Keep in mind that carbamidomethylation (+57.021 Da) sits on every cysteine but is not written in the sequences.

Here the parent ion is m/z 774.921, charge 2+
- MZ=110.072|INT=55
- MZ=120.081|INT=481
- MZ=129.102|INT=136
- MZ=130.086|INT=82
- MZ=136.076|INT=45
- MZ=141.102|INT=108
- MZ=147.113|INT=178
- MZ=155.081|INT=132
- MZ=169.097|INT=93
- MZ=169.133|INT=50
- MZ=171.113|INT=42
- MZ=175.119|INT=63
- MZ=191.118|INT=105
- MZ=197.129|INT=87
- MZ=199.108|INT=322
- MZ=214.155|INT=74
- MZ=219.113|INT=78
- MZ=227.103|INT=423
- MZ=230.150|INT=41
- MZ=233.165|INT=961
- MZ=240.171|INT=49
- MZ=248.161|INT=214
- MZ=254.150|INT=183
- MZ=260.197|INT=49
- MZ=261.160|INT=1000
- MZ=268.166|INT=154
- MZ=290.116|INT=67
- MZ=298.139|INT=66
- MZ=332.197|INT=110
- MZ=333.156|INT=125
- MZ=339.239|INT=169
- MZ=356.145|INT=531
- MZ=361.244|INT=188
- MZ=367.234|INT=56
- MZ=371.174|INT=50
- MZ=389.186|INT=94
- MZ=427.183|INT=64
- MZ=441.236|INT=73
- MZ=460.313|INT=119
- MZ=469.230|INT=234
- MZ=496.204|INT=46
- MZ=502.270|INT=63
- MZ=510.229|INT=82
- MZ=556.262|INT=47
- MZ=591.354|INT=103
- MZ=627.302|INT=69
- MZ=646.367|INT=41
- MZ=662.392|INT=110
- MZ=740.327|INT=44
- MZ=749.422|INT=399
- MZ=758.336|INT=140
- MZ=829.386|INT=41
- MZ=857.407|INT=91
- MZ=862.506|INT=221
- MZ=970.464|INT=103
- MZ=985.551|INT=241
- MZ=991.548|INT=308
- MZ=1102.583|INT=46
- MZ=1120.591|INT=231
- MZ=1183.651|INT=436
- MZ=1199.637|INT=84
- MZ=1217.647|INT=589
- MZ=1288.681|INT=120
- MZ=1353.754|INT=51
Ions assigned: 147.113 (y1 +K), 248.161 (y2 +T), 361.244 (y3 +L), 460.313 (y4 +V), 591.354 (y5 +M), 662.392 (y6 +A), 749.422 (y7 +S), 862.506 (y8 +I), 991.548 (y9 +E), 1120.591 (y10 +E), 1217.647 (y11 +P), 1288.681 (y12 +A), 261.160 (b2 +IF), 332.197 (b3 +A), 129.102 (y1-H2O), 130.086 (y1-NH3), 230.150 (y2-H2O), 1102.583 (y10-H2O), 1199.637 (y11-H2O), 233.165 (a2), 141.102 (internal AP-CO), 169.097 (internal AP), 191.118 (internal FA-CO), 199.108 (internal PE-CO), 219.113 (internal FA), 227.103 (internal PE), 290.116 (internal SAM), 298.139 (internal APE), 356.145 (internal PEE), 389.186 (internal SAMV), 427.183 (internal APEE), 469.230 (internal PEEI), 556.262 (internal PEEIS), 627.302 (internal PEEISA), 120.081 (immonium F)
Peptide matches:
#1 IFAPEEISAMVLTK (prob. 99%)
Theoretical neutral mass: 1547.8269 Da | Explained intensity: 74% | Backbone bonds with an ion: 12 of 13 | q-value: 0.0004 | Neutral mass: 1547.827 Da | Stretches of unproven order: I1-F2

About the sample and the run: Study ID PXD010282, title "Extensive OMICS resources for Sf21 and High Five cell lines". The study's record names Spodoptera frugiperda and Trichoplusia ni. Sample details: strain: Sf21; material: cells; extract: tryptic peptides, high pH reversed-phase prefractionated; method: MaxQuant Andromeda peak list, HCD FTMS. The proteins had been digested by trypsin. Processing: isotope clusters collapsed and converted to charge 1; other peaks left as measured.